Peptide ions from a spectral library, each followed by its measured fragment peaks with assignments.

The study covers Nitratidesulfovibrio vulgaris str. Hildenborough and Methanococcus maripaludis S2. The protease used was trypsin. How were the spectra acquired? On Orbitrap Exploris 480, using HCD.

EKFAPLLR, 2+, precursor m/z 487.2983
102.056 4 a1
120.081 7 Imm-F
129.103 63
136.076 6
143.118 3
147.114 3
169.134 3
171.114 2
173.129 5
175.120 14 y1
185.166 9
187.145 5
197.129 3
199.181 8
200.141 4
201.124 3
215.140 11
222.125 8
227.176 3
240.135 34 b2-H2O
243.135 9
244.167 9
249.676 3 y4^2+
258.145 4 b2
261.145 4
288.205 3 y2
304.167 3
311.173 5
359.208 3
369.193 9
375.204 4
387.204 10 b3-H2O
401.292 3 y3
402.248 5
405.215 9 b3
422.774 6 y7^2+
430.247 6
458.241 9 b4-H2O
470.262 4
476.252 3 b4
478.293 11 precursor-H2O^2+
481.316 7 y4-NH3
498.342 66 y4
508.287 4
515.334 3
516.320 3
569.380 45 y5
571.313 5
616.379 6
618.325 5
631.352 3
699.408 3
703.385 3
716.449 100 y6
731.412 9
760.385 11
761.928 3
762.419 3
774.436 4
802.453 2
828.454 3
859.473 3
860.460 5
991.513 6
Certainty: almost certain

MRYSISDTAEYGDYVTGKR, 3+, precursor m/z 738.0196
102.055 18 Imm-E
129.103 8
136.076 73 Imm-Y
143.118 5
173.093 5 TA internal
175.120 13 y1
201.088 8 AE internal
286.103 5
288.152 3 b2
302.135 3 TAE internal
310.178 6
336.120 11 YGD internal
360.237 11 y3
362.212 10 y6^2+
419.725 5 y7^2+
427.198 5 b7^2+
448.237 13 y8^2+
454.719 4
457.160 3
461.285 37 y4
468.718 18 b8-H2O^2+
477.723 21 b8^2+
490.239 5
504.240 11 b9-H2O^2+
508.778 3
513.242 6 b9^2+
529.769 29 y9^2+
538.247 5 b4
560.354 27 y5
568.759 4 b10-H2O^2+
577.765 6 b10^2+
585.285 9 y10-H2O^2+
594.292 8 y10^2+
623.335 4 a5
629.812 5 y11^2+
651.330 20 b5
680.333 4 y12^2+
723.418 31 y6
732.022 4 precursor-H2O^3+
732.352 9 precursor-H2O^3+ isotope
733.611 3
779.894 3
829.427 4
838.445 24 y7
853.391 38 b7
895.467 100 y8
910.414 3
926.766 4
936.433 15 b8-H2O
952.465 7
954.438 27 b8
997.480 8 a9
1000.475 3
1000.996 3
1025.476 37 b9
1058.531 64 y9
1059.017 4
1126.521 8 a10
1154.520 65 b10
1169.568 5 y10-H2O
1187.575 24 y10
1258.612 7 y11
1317.586 4 b11
1489.637 8 b13
Certainty: almost certain

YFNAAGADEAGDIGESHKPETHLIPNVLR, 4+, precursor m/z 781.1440
120.081 11 Imm-F
136.076 38 Imm-Y
158.093 7 y1-NH3
175.120 5 y1
186.088 12 NA internal
200.104 5
244.094 5 GAD internal
245.075 5
257.126 7 NAA internal
262.120 6 FN internal
269.127 5
283.145 47 a2
311.139 19 b2
333.156 6 FNA internal
340.163 7
358.173 8
381.215 6
425.182 19 b3
426.174 5
439.233 7
444.172 5
457.241 8
496.224 11 b4
510.268 7
522.235 7
528.279 17
531.823 6 y9^2+
539.259 6
567.273 9
598.369 33 y5
623.355 6
641.366 9
644.874 13 y11^2+
647.365 6 y17^3+
708.918 5 y12^2+
711.453 13 y6
728.396 7 y20^3+
771.415 6 y21^3+
771.736 6
809.752 14 y22^3+
820.967 8 y14^2+
824.541 7 y7
833.432 7 y23^3+
833.755 8
852.441 30 y24^3+
876.118 28 y25^3+
899.796 10 y26^3+
914.002 27 y16^2+
922.449 100
937.811 8 y27^3+
970.542 16 y17^2+
1028.056 6 y18^2+
1035.532 22
1056.573 25 y19^2+
1057.555 14
1092.091 18 y20^2+
1106.572 36
1156.614 5 y21^2+
1205.635 16
1214.119 11 y22^2+
1278.172 8 y24^2+
1278.647 12
1288.745 17 y11
1314.166 5
Certainty: almost certain

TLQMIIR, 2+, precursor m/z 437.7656
101.071 15 Imm-Q
129.103 1
131.118 1
142.123 1
143.118 2
167.082 2
175.120 11 y1
187.145 81 a2
215.140 12 b2
242.150 3 LQ internal
260.107 2 QM internal
271.178 2 y2-NH3
288.204 7 y2
321.693 15
322.190 6
330.700 1 y5^2+
343.198 3 b3
356.167 1
373.192 3 LQM internal
384.262 1 y3-NH3
387.241 1 y6^2+
401.289 12 y3
435.272 1
532.330 39 y4
642.378 6
643.363 17 y5-NH3
660.389 100 y5
773.474 4 y6
Certainty: almost certain